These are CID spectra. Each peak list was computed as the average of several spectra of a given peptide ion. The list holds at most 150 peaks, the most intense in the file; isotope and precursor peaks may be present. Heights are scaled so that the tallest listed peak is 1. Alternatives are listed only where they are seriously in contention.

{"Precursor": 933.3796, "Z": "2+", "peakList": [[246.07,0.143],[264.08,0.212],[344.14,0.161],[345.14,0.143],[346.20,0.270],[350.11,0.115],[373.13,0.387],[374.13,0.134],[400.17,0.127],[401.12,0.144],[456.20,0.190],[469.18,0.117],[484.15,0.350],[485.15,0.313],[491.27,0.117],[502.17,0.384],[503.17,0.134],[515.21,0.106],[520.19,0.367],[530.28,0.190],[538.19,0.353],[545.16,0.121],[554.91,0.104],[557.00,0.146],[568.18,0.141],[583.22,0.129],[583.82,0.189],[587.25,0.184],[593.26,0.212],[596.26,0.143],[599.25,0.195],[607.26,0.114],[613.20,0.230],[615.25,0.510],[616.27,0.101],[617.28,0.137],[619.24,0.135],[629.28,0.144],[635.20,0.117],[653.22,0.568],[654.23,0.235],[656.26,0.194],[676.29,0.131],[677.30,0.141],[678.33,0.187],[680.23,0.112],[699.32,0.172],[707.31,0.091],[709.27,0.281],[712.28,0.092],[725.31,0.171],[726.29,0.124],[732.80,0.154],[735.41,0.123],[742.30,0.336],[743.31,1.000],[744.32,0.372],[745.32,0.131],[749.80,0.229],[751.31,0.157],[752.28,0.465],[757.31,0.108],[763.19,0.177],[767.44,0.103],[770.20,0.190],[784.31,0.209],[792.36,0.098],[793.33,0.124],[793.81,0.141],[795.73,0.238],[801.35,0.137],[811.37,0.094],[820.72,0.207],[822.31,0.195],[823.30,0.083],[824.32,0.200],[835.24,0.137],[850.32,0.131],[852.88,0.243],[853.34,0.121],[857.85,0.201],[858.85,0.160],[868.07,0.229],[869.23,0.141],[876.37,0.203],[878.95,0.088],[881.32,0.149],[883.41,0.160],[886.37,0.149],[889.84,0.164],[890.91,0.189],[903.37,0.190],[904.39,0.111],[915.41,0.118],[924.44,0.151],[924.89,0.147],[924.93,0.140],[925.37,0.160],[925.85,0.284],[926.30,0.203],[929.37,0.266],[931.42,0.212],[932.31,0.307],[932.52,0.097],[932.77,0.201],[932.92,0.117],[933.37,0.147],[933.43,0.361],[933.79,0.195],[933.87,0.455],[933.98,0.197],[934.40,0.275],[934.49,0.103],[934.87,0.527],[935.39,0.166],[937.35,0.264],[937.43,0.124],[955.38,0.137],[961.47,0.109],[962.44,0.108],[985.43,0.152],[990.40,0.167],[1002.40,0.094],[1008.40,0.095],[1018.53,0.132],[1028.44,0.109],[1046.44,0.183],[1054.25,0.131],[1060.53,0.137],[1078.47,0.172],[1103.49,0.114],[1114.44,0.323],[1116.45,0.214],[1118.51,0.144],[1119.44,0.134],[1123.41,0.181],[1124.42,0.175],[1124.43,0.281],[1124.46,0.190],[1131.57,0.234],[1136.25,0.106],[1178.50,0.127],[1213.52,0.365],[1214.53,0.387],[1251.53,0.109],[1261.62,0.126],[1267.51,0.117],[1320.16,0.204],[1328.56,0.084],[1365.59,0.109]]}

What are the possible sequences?
  EENELQGENAVDTSSED, high

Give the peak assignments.
y3 = 350.11, y5 = 538.19, y6 = 653.22, y7 = 752.28, y8 = 823.30, y9 = 937.35, y11 = 1123.41, b3 = 373.13, b4 = 502.17, b5 = 615.25, b6 = 743.31, b8 = 929.37, b10 = 1114.44, b11 = 1213.52, b12 = 1328.56, y5-H2O = 520.19, y6-H2O = 635.20, b4-H2O = 484.15, b6-H2O = 725.31, b6-NH3 = 726.29, a3 = 345.14, a5 = 587.25, p^2 = 933.37, NAVD internal = 400.17, b4 isotope = 503.17, y6 isotope = 654.23, b6 isotope = 744.32, b6 2nd isotope = 745.32, y11 isotope = 1124.42, b11 isotope = 1214.53

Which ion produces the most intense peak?
For m/z 743.31, the assignment is b6: the first 6 residues (EENELQ), charge 1+.

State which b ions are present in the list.
b3, b4, b5, b6, b8, b10, b11 and b12.

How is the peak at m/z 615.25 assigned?
The peak at m/z 615.25 is assigned to b5, which represents the first 5 residues (EENEL), charge 1+.

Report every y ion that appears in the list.
y3, y5, y6, y7, y8, y9 and y11.